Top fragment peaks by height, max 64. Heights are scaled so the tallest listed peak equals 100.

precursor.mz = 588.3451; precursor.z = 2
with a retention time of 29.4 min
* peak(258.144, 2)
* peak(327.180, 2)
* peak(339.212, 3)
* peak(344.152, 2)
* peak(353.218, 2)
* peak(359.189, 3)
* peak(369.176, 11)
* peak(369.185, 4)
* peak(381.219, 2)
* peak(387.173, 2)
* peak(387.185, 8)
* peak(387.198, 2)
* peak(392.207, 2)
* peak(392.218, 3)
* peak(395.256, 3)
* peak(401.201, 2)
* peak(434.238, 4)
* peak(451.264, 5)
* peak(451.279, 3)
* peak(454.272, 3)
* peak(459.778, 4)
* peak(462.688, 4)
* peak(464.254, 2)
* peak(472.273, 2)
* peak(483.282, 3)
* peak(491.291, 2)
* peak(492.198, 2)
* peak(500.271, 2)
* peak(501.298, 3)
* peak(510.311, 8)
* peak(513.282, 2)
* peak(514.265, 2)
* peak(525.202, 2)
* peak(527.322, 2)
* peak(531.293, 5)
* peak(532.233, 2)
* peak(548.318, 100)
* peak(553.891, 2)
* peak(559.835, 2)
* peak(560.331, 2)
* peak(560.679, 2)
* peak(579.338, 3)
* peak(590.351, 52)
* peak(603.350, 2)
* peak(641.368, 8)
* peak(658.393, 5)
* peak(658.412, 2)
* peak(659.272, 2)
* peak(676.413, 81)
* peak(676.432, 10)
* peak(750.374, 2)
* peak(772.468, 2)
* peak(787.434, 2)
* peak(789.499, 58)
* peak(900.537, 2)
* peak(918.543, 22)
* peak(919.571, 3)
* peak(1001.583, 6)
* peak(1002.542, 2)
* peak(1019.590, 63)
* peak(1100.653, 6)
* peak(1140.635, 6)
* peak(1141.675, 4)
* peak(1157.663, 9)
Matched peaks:
- 451.26: y3
- 548.32: y4
- 676.41: y5
- 789.50: y6
- 395.26: y6++
- 918.54: y7
- 459.78: y7++
- 1019.59: y8
- 559.84: y9++
- 258.14: b3
- 387.19: b4
- 500.27: b5
- 1001.58: b9
- 434.24: y3-NH3
- 531.29: y4-NH3
- 772.47: y6-NH3
- 900.54: y7-H2O
- 1002.54: y8-NH3
- 501.30: y8-H2O++
- 1100.65: y9-H2O
- 369.18: b4-H2O
- 579.34: parent-H2O++
- 560.33: y9++ M+1
Top candidate: GVTEIKPYLR
Certainty: very high
Close rivals: n/a
Elemental formula: C54H90N14O15
Error: +3.9 ppm
Backbone bonds with an ion: 8 of 9
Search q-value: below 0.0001
Order taken from the database: Y8-L9

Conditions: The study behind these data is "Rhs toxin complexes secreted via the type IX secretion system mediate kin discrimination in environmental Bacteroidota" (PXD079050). Sample: Chryseobacterium nematophagum. Sample details: material: culture supernatant (secreted proteins); genotype: wild type; time: overnight culture; extract: TCA precipitation. Cleaved with trypsin. Measured on timsTOF HT.